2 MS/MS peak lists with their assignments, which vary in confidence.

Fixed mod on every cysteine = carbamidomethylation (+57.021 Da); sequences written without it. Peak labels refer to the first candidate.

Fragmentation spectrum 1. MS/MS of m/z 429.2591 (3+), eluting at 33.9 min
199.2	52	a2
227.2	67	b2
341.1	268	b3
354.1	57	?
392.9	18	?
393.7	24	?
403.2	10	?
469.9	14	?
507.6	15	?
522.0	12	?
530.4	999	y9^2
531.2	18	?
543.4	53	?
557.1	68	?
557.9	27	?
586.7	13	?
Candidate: LLNFSINLVPR (high, 90%)
Mods: none
Formula: C60H100N16O15
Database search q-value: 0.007

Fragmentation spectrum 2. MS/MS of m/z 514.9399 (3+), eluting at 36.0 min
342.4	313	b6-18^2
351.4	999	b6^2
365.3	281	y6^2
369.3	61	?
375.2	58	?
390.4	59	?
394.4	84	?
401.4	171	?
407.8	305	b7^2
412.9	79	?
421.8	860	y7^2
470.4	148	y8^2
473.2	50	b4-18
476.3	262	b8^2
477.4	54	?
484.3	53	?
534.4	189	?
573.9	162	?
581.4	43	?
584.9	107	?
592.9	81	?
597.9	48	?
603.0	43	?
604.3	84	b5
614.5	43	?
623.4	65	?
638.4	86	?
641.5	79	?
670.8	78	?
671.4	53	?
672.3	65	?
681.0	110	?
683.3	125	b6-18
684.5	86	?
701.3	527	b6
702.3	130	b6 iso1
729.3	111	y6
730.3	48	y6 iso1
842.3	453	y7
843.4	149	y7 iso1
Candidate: IDVYLPLHSSQDR (moderate, 65%)

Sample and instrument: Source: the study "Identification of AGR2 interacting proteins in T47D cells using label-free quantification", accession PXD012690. Sampled organism(s): Homo sapiens. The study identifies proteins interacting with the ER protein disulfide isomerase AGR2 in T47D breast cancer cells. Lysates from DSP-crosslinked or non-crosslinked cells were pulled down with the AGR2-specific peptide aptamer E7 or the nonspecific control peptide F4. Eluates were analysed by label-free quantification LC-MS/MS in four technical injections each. Proteolysis was carried out with trypsin. The spectra come from LTQ Orbitrap Velos, and fragmentation was by CID. Fragment masses are of low resolution, good to about 0.5 m/z.